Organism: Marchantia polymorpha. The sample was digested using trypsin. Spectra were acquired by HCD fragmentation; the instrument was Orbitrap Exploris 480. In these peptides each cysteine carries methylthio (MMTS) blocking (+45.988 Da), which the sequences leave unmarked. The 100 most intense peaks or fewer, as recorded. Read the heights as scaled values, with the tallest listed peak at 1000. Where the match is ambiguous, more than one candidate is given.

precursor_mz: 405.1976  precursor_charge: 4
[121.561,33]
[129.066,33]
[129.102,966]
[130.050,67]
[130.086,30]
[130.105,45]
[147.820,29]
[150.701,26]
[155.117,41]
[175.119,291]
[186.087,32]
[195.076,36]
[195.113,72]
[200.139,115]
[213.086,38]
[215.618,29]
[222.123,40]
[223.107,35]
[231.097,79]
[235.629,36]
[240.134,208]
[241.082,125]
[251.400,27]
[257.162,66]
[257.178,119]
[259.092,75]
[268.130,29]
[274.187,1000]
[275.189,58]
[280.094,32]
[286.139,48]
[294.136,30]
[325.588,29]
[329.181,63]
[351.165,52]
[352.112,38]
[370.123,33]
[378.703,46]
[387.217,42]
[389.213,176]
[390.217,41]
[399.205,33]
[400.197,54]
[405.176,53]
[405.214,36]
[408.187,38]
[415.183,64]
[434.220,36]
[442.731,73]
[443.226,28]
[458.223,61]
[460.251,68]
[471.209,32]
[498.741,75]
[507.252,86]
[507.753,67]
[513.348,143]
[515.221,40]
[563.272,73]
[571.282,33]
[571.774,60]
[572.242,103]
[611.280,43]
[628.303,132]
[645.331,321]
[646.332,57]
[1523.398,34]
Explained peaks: y1 +R at 175.119, y2 +V at 274.187, y3 +D at 389.213, y3++ at 195.113, y4 +A at 460.251, y6 +GQ at 645.331, y7++ +K at 387.217, b2 +AK at 200.139, b3 +E at 329.181, b4 +E at 458.223, b5++ +E at 294.136, y2-NH3 at 257.162, y4-NH3 at 443.226, y5-NH3 at 571.282, y6-NH3 at 628.303, y7-NH3++ at 378.703, y8-H2O++ at 442.731, y9-H2O++ at 507.252, y10-H2O++ at 571.774, internal GQ at 186.087, internal EE-CO at 231.097, internal EE-H2O at 241.082, internal EE at 259.092, internal ADV at 286.139, y2 iso1 at 275.189, y3 iso1 at 390.217, y9-H2O++ iso1 at 507.753, y6 iso1 at 646.332
Best hit: AKEEEEEKGQADVR [confident, 99%]
PTMs: none
Formula: C65H108N20O28
Calculated mass: 1616.7642 Da
Share of listed intensity explained: 53%
Backbone bonds with an ion: 10 of 13
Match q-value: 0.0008
Observed mass: 1616.761 Da
Order not fixed by the main ion series: A1-K2, G9-Q10